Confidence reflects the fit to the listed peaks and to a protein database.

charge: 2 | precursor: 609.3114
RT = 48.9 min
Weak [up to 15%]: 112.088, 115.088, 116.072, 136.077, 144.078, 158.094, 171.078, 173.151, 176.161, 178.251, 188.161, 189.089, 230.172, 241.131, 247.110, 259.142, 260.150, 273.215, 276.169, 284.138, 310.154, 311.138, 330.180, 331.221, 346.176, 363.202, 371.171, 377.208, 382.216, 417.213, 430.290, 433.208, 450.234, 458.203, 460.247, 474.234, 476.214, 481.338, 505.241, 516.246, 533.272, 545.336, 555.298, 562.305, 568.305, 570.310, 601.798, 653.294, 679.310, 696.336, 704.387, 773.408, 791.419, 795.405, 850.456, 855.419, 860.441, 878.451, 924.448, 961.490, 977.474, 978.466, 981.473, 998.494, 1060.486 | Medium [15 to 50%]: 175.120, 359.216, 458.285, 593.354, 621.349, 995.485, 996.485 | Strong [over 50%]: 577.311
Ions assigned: y_1 +R 175.120, y_2 +T 276.169, y_3 +S 363.202, y_4 +S 450.234, b_1 +[TMT6plex]-E 359.216, b_2 +V 458.285, b_3 +Y 621.349, b_5 +M[Oxidation]S 855.419, y_1-17 158.094, y_2-17 259.142, y_3-17 346.176, y_4-17 433.208, y_5-64 533.272, y_6-64 696.336, y_7-64 795.405, b_4-64 704.387, b_5-64 791.419, b_6-64 878.451, b_6-18 924.448, a_1 331.221, a_2 430.290, a_3 593.354, parent-64^2 577.311, imm(R-17) 112.088, imm(Y) 136.077, whole tag 230.172
Best hit: [TMT6plex]-EVYM[Oxidation]SSTR, 0.99
Modified residues: a TMT 6/10/11-plex tag on the N-terminus and oxidation on M4; Molecular formula: C48[13C]4H85N12[15N]O18S; Precursor error: +10.0 ppm; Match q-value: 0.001; Protein match: Protein serine/threonine phosphatase (Dhaf_3847, B8FS75); Protein positions: 81-88; Observed mass: 1216.608 Da; Residues whose order the peaks leave open: none

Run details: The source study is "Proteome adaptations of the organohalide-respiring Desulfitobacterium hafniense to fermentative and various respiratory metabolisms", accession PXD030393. Species sampled: Desulfitobacterium hafniense DCB-2. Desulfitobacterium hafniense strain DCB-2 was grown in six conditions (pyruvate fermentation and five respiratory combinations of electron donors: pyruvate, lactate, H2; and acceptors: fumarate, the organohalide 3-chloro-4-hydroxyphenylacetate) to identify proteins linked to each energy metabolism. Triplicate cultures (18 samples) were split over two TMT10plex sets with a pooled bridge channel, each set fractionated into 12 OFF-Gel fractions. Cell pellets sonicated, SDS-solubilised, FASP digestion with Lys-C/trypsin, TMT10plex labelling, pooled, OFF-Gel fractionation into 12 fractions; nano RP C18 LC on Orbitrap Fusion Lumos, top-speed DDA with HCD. Sample conditions: strain: DCB-2; material: cells; extract: OFF-Gel peptide fraction; fraction: 06. Digestion protease: trypsin. Data were collected with HCD fragmentation on Orbitrap Fusion Lumos.